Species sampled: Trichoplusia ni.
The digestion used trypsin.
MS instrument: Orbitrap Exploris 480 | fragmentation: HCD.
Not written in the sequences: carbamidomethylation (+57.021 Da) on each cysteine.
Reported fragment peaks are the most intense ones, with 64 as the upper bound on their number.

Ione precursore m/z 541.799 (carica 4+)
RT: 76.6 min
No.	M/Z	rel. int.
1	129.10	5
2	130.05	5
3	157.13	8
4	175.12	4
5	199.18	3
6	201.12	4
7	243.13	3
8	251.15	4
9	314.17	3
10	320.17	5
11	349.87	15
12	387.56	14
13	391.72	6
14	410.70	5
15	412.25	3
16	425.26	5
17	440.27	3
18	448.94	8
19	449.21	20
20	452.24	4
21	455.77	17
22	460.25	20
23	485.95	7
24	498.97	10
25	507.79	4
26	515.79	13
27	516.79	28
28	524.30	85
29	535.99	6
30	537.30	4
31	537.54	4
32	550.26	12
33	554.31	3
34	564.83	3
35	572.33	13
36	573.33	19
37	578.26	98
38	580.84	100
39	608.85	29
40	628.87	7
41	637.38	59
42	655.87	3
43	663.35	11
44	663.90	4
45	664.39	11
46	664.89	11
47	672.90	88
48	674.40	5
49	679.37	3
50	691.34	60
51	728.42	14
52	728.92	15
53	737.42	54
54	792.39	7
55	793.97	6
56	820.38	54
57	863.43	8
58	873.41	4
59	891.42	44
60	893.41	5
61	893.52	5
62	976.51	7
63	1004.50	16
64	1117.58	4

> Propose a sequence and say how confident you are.
* RYEELEAIIHSLRNHRK [0.99]

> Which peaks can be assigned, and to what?
440.27,y3
554.31,y4
412.25,y6++
455.77,y7++
524.30,y8++
349.87,y8+++
580.84,y9++
387.56,y9+++
637.38,y10++
425.26,y10+++
672.90,y11++
448.94,y11+++
737.42,y12++
793.97,y13++
320.17,b2
449.21,b3
578.26,b4
691.34,b5
820.38,b6
410.70,b6++
891.42,b7
1004.50,b8
1117.58,b9
129.10,y1-H2O
515.79,y8-NH3++
572.33,y9-NH3++
628.87,y10-NH3++
663.90,y11-H2O++
664.39,y11-NH3++
728.42,y12-H2O++
728.92,y12-NH3++
873.41,b7-H2O
550.26,a4
663.35,a5
792.39,a6
863.43,a7
976.51,a8
537.30,precursor-H2O++++
537.54,precursor-NH3++++
201.12,internal SL
243.13,internal EL
251.15,internal IH
314.17,internal LEA

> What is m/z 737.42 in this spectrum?
m/z 737.42 is y12++: the last 12 residues (EAIIHSLRNHRK), charge 2+.

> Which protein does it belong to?
Eukaryotic translation initiation factor 3 subunit C (LOC113503061, A0A7E5WK01), residues 50 to 66.

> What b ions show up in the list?
b2, b3, b4, b5, b6, b7, b8 and b9.